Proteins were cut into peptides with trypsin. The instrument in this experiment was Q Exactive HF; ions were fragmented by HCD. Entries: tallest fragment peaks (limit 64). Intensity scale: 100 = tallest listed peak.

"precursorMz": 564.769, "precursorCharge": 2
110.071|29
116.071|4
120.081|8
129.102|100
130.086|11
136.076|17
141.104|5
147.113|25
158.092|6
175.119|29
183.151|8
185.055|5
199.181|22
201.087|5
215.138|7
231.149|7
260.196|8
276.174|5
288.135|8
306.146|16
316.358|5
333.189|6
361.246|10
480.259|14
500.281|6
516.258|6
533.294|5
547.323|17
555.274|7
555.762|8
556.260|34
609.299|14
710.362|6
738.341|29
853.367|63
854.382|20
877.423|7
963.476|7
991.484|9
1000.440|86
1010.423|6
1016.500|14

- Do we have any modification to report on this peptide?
  None to report.

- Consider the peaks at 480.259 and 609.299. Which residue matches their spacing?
  Taking the difference yields 129.040, in agreement with glutamate (E), residue mass 129.043.

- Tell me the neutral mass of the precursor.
  Multiplying (m/z − 1.00728) by 2 gives a neutral mass of 1127.523 Da.

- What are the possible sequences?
  1) KFDEEFSAR, 99%

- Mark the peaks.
  1000.44 is y(8); 853.37 is y(7); 556.26 is parent-NH3^2+; 738.34 is y(6); 175.12 is y(1); 306.15 is int FSA; 609.30 is y(5); 480.26 is y(4); 288.14 is int FSA-H2O; 120.08 is F immonium; 555.76 is parent-H2O^2+; 333.19 is y(3); 158.09 is y(1)-NH3; 276.17 is b(2)

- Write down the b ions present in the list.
  b2.

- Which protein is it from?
  Protein diaphanous homolog 2 (DIAPH2, A0A8D3D551), residues 492 to 500 (shared; other genes: 2).

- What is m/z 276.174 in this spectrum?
  m/z 276.174 = b(2); the first 2 residues (KF), charge 1+.